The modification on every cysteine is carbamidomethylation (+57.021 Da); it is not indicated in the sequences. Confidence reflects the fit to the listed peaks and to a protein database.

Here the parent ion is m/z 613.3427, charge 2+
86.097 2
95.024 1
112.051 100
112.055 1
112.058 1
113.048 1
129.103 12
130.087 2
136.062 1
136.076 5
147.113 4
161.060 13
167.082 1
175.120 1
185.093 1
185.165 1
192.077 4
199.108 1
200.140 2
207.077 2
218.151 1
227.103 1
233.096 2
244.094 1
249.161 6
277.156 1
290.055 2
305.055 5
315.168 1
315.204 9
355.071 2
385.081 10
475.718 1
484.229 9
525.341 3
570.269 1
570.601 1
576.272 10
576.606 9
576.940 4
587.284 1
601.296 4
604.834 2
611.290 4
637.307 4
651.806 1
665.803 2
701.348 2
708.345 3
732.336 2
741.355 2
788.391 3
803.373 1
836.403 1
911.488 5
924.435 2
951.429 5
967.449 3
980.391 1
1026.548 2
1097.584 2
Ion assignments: 129.10 is y1-H2O, 315.20 is y3, 911.49 is b9, 147.11 is y1, 525.34 is y5, 701.35 is b7, 604.83 is precursor-NH3^2+, 130.09 is y1-NH3, 86.10 is L/I immonium, 1026.55 is y10, 1097.58 is y11, 200.14 is b2, 315.17 is b3, 218.15 is y2
Best hit: KADGSLEPLPAK
Confidence: 90%
PTMs: none | Molecular formula: C54H92N14O18 | Theoretical neutral mass: 1224.6714 Da | Precursor mass error: -0.5 ppm | Matched intensity: 17% | Bonds covered: 7 of 11 | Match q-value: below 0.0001 | Residues the ladder does not order: G4-E7, P8-L9

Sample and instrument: Sample conditions: organism: mouse cecal microbiota; treatment: 100% U-13C glucose labelling; medium: deoxygenated M9 medium with 0.3 g/L sodium thioglycolate; setting: anaerobic incubation. Cleavage enzyme: trypsin. Tandem mass spectra were obtained on Orbitrap Fusion Lumos by means of HCD fragmentation.